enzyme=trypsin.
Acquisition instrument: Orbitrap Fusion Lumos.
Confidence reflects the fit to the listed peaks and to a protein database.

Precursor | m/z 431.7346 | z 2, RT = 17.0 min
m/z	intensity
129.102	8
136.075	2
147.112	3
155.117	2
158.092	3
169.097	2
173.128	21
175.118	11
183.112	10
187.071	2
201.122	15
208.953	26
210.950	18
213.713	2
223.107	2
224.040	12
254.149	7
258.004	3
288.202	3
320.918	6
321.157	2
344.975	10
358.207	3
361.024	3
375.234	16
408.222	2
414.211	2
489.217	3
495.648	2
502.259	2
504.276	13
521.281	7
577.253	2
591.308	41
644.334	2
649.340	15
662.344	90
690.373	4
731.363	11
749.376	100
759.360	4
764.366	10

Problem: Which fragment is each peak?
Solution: 175.118: y1+, 288.202: y2+, 375.234: y3+, 504.276: y4+, 591.308: y5+, 662.344: y6+, 749.376: y7+, 201.122: b2+, 158.092: y1-NH3+, 358.207: y3-NH3+, 644.334: y6-H2O+, 731.363: y7-H2O+, 183.112: b2-H2O+, 254.149: b3-H2O+, 173.128: a2+

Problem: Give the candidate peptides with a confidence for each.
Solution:
- LSASESLR, 0.99

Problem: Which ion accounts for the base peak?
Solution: m/z 749.376 is due to y7+, that is, the last 7 residues (SASESLR), charge 1+.

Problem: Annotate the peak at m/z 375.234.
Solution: What appears at m/z 375.234 is y3+, namely the last 3 residues (SLR), charge 1+.